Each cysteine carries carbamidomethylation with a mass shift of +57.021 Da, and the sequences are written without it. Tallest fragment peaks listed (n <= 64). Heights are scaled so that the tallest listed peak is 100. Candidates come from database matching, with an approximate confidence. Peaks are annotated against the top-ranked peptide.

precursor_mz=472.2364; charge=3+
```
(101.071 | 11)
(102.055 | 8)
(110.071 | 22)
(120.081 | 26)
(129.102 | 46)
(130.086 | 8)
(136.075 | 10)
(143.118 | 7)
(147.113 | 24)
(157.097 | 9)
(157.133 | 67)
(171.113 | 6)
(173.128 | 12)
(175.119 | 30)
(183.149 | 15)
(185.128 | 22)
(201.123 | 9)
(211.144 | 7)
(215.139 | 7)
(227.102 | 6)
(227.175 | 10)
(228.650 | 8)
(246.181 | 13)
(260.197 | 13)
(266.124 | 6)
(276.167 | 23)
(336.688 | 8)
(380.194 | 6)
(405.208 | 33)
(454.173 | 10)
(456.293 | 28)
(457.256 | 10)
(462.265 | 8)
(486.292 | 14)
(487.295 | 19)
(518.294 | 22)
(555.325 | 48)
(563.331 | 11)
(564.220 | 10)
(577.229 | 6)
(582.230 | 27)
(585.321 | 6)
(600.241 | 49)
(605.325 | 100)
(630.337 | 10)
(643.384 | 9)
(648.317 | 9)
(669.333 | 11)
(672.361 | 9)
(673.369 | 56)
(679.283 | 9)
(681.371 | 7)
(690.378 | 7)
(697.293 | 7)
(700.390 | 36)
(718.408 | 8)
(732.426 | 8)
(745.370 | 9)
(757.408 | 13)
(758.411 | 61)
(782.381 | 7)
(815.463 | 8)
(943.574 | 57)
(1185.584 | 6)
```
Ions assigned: 605.325 -> y5+; 600.241 -> b4+; 405.208 -> y3+; 175.119 -> y1+; 582.230 -> b4-H2O+; 276.167 -> y2+; 518.294 -> y4+; 110.071 -> immonium H; 101.071 -> immonium Q; 136.075 -> immonium Y; 454.173 -> b3-H2O+; 679.283 -> b5-H2O+; 102.055 -> immonium E; 718.408 -> y6+; 815.463 -> y7+; 697.293 -> b5+
Sequence: (+42.01)-EYHQPLSLETR 65%

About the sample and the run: This one is from Nicotiana benthamiana. Sample conditions: material: leaf nuclear fractions and isolated Cajal bodies; extract: fluorescence-activated sorted nuclei and particles, crosslink reversed; method: label-free, Orbitrap Exploris 480, top20 HCD; pooled peak list. Protein digestion was performed with trypsin. Where isotope peaks gave a fragment's charge, it was converted to its singly charged m/z.